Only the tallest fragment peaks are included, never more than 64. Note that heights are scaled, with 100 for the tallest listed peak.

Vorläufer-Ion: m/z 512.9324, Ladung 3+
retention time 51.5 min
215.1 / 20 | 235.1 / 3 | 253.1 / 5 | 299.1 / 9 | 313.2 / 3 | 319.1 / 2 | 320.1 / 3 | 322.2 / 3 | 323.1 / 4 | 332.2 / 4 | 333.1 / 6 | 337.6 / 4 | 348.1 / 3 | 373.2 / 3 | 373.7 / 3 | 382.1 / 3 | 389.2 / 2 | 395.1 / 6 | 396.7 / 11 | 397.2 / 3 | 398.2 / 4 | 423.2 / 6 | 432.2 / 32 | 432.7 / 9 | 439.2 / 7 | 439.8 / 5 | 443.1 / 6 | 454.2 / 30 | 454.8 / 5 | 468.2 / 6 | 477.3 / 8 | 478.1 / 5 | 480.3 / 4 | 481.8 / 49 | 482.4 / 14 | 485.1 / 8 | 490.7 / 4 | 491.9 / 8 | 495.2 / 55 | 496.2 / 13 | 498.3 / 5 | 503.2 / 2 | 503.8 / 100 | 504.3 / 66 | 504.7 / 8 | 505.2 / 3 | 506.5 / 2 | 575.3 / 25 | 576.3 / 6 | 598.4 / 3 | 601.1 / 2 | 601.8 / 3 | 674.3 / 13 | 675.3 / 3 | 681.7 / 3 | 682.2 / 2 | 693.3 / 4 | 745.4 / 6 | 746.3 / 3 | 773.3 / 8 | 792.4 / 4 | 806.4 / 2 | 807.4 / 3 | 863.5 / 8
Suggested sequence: [+304.2071]-DTGDVAVADDVR (99%)
Calculated monoisotopic mass: 1535.7752 Da; Precursor mass error: +0.1 ppm; Share of listed intensity explained: 36%; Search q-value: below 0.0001; From protein: Uncharacterized protein (KY5_1928c, A0A291Q612); Location: 63-74; Organism: Streptomyces formicae; Neutral mass: 1535.775 Da
Fragment matches: 373.2 -> y_7^2 | 389.2 -> y_3 | 396.7 -> b_5^2 | 432.2 -> b_6^2 | 480.3 -> y_9^2 | 481.8 -> b_7^2 | 504.3 -> y_4 | 575.3 -> y_5 | 576.3 -> y_5 M+1 | 674.3 -> y_6 | 693.3 -> b_4 | 745.4 -> y_7 | 746.3 -> y_7 M+1 | 792.4 -> b_5 | 863.5 -> b_6

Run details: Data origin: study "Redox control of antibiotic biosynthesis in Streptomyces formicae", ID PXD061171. The biological material was derived from Streptomyces formicae. Recorded for this sample: material: whole-cell biomass; medium: SFM agar; time: 5 days growth. Cleaved with trypsin. Instrument = Orbitrap Eclipse; fragmentation = CID. The fragment scans are low resolution (about ±0.5 m/z).